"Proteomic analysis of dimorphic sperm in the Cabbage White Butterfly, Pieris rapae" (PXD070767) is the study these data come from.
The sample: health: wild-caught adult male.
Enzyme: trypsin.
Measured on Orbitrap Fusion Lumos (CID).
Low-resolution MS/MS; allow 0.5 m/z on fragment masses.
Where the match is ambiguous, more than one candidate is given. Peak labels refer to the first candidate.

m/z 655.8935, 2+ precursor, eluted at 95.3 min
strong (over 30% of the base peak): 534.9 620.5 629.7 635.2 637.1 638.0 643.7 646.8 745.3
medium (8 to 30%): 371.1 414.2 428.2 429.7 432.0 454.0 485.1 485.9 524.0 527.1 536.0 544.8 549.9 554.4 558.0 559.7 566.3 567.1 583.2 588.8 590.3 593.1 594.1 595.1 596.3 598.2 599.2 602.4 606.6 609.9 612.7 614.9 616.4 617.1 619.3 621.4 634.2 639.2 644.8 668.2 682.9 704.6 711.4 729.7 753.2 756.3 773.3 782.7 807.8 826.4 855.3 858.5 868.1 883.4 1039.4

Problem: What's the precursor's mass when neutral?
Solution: 1309.772 Da, the result of (m/z minus 1.00728) times 2.

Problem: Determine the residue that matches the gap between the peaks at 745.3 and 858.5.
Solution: Taking the difference yields 113.2, in agreement with leucine or isoleucine (L/I), residue mass 113.1.

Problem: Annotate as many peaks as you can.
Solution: 371.1 = y3 +VPR, 428.2 = y4 +G, 485.1 = y5 +G, 598.2 = y6 +I, 745.3 = y7 +F, 858.5 = y8 +I, 429.7 = y8^2, 534.9 = y10^2 +PL, 566.3 = b5, 826.4 = b7 +FI, 883.4 = b8 +G, 1039.4 = b10 +GV, 646.8 = precursor-H2O^2

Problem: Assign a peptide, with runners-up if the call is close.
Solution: ELPLIFIGGVPR (prob. 0.98)

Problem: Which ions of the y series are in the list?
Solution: y3, y4, y5, y6, y7, y8 and y10.